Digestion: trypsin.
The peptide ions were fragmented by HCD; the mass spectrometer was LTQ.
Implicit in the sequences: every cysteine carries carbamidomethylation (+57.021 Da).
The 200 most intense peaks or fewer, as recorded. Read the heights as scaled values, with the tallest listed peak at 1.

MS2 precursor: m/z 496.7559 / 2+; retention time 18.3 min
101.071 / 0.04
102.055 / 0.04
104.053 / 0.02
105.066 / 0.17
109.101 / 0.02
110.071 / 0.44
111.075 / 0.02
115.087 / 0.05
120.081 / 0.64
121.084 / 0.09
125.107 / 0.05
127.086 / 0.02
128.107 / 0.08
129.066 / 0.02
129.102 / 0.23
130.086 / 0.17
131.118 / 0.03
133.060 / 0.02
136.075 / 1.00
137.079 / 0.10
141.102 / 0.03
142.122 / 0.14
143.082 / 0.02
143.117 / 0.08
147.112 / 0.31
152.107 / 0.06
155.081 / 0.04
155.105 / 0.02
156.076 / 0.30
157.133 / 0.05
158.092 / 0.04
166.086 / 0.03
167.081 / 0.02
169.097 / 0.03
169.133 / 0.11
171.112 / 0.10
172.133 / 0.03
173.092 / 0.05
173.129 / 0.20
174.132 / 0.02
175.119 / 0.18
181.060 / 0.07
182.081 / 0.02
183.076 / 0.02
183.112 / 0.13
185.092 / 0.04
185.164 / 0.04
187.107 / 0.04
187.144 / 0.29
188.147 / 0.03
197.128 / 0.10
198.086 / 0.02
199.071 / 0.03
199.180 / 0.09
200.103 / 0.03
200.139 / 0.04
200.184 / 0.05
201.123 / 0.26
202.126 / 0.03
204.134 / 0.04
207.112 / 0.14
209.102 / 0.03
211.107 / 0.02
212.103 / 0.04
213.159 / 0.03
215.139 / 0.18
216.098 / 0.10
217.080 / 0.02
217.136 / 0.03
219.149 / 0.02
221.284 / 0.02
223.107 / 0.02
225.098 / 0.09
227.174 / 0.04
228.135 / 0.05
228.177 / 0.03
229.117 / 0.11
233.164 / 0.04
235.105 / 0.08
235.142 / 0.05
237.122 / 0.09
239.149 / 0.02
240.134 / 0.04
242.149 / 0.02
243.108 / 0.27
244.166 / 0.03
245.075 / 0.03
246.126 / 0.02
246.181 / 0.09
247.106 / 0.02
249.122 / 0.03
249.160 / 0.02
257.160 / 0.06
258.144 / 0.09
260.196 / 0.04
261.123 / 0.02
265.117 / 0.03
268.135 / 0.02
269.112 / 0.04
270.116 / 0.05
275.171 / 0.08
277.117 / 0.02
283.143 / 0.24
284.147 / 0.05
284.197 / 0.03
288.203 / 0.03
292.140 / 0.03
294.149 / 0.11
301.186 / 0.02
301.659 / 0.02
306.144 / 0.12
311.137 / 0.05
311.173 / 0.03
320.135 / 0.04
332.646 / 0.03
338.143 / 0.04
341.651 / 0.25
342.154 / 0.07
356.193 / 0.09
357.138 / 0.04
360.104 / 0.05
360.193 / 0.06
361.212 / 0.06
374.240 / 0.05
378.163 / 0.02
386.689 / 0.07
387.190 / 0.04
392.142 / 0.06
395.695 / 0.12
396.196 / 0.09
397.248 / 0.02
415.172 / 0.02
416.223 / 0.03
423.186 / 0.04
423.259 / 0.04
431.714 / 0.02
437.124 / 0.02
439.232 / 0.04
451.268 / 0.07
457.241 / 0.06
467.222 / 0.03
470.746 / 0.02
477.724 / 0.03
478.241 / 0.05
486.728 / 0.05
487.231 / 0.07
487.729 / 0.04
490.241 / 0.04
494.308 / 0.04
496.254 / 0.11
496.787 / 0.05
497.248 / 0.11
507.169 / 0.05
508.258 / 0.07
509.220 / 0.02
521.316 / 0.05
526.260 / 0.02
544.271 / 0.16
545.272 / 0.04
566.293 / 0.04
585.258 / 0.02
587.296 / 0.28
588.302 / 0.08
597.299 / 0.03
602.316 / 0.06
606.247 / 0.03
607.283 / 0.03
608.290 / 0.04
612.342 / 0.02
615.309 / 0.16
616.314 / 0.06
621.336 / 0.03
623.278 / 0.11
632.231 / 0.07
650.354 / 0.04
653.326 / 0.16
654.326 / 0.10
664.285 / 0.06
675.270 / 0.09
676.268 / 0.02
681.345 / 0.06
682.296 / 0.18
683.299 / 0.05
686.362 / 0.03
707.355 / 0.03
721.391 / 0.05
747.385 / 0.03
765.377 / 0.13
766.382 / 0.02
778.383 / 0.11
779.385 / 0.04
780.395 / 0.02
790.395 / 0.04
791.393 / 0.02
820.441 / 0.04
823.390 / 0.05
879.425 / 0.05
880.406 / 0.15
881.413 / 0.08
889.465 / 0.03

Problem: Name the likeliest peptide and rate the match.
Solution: LTYASTLSH
Reliability: confident, 99%
Other contenders: -

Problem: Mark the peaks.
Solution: 156.076 is y1 | 243.108 is y2 | 356.193 is y3 | 457.241 is y4 | 544.271 is y5 | 615.309 is y6 | 879.425 is y8 | 215.139 is b2 | 225.098 is y2-H2O | 439.232 is y4-H2O | 526.260 is y5-H2O | 597.299 is y6-H2O | 197.128 is b2-H2O | 360.193 is b3-H2O | 187.144 is a2 | 423.186 is int. TYAS | 110.071 is immonium H | 136.075 is immonium Y | 111.075 is immonium H iso1 | 137.079 is immonium Y iso1 | 188.147 is a2 iso1 | 545.272 is y5 iso1 | 616.314 is y6 iso1

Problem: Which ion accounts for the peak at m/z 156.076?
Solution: The ion at m/z 156.076 is y1, corresponding to the last residue (H), charge 1+.